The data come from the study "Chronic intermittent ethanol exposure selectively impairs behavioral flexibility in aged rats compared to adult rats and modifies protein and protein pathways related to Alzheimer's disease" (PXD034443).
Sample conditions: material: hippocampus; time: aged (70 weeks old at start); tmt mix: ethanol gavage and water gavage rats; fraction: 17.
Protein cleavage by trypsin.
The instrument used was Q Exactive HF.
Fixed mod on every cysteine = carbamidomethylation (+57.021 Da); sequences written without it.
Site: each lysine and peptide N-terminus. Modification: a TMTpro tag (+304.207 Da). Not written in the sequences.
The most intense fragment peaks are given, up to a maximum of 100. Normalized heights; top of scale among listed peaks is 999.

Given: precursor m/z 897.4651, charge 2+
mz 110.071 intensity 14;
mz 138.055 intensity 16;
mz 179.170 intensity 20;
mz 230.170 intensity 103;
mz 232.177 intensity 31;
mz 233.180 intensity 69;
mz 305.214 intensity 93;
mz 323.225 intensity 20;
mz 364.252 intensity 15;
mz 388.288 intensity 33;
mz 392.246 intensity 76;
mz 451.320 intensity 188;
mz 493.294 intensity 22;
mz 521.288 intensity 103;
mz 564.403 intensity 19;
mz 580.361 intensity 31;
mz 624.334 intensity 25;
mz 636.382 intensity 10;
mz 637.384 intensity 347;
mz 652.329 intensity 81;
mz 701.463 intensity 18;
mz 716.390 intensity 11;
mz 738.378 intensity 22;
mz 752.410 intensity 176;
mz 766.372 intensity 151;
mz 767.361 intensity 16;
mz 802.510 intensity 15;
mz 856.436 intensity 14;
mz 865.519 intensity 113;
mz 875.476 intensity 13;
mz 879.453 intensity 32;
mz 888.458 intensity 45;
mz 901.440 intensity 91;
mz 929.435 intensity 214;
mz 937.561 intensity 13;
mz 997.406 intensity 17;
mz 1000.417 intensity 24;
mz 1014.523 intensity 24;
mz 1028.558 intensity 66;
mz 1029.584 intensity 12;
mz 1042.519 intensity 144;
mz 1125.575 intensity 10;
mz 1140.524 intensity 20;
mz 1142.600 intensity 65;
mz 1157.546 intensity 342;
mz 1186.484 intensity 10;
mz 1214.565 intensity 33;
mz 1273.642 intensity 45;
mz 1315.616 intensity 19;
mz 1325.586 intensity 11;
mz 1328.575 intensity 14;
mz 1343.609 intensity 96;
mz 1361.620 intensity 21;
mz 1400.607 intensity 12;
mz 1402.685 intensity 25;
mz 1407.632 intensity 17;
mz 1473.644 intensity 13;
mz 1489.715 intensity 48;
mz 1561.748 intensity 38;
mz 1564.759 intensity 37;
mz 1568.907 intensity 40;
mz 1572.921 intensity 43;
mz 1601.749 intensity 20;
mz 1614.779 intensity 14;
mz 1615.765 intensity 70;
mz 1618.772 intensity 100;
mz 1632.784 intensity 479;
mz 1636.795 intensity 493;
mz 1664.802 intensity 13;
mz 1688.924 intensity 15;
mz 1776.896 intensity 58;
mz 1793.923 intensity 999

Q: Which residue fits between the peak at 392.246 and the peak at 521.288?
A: The residue mass of glutamate (E) is 129.043, which matches the gap of 129.042.

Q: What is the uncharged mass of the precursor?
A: 1792.916 Da; that is (m/z − 1.00728) times 2.

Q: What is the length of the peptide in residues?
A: It has 10 residues.

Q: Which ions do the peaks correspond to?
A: 451.320 is y1+, 580.361 is y2+, 637.384 is y3+, 752.410 is y4+, 1028.558 is y6+, 1142.600 is y7+, 1273.642 is y8+, 1402.685 is y9+, 392.246 is b1+, 521.288 is b2+, 652.329 is b3+, 766.372 is b4+, 929.435 is b5+, 1042.519 is b6+, 1157.546 is b7+, 1214.565 is b8+, 1343.609 is b9+, 1125.575 is y7-NH3+, 1140.524 is b7-NH3+, 364.252 is a1+, 493.294 is a2+, 624.334 is a3+, 738.378 is a4+, 901.440 is a5+, 1014.523 is a6+, 1315.616 is a9+, 888.458 is precursor-H2O++, 1793.923 is precursor+, 305.214 is cleaved tag

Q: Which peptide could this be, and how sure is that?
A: SEMNYIDGEK
Estimated confidence: secure, 99%